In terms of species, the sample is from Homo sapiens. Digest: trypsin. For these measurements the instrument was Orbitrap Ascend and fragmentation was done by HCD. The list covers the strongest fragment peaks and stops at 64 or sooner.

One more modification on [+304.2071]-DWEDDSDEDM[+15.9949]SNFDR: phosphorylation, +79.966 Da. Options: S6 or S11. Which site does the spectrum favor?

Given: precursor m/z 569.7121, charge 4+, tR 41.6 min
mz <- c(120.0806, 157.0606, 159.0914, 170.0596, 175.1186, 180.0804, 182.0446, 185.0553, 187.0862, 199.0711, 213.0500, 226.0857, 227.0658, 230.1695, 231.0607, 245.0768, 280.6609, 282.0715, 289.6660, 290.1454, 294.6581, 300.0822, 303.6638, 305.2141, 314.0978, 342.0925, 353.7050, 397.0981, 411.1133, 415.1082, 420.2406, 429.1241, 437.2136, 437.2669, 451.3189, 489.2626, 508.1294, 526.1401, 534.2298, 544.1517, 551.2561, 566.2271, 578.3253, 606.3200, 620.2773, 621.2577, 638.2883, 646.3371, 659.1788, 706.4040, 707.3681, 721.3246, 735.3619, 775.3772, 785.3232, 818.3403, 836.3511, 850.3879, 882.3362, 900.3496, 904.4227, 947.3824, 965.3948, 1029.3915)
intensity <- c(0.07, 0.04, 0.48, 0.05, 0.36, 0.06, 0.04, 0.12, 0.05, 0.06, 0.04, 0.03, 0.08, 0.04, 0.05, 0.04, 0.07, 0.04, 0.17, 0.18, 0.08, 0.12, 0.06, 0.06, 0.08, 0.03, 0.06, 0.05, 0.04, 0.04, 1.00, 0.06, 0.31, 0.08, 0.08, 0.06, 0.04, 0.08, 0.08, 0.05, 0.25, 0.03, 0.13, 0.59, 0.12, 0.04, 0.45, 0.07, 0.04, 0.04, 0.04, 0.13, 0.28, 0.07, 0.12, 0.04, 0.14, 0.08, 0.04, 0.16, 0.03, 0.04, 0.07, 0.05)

Site = S6; peptide = [+304.2071]-DWEDDS[+79.9663]DEDM[+15.9949]SNFDR. The observation of y5 at 638.2883, y6 at 785.3232 and y7 at 900.3496 is consistent with S6 and inconsistent with S11.

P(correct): 0.99
Assigned peaks: y1 (175.1186) | y2 (290.1454) | y3 (437.2136) | y4 (551.2561) | y5 (638.2883) | y6 (785.3232) | y7 (900.3496) | y8 (1029.3915) | b1 (420.2406) | b2 (606.3200) | b3 (735.3619) | b4 (850.3879) | y4-17 (534.2298) | y5-18 (620.2773) | y5-17 (621.2577) | y6-64 (721.3246) | y7-64 (836.3511) | y7-18 (882.3362) | y8-64 (965.3948) | a2 (578.3253) | a3 (707.3681) | internal ED-18 (227.0658) | internal DD (231.0607) | internal ED (245.0768) | immonium F (120.0806) | immonium W (159.0914) | whole tag (305.2141)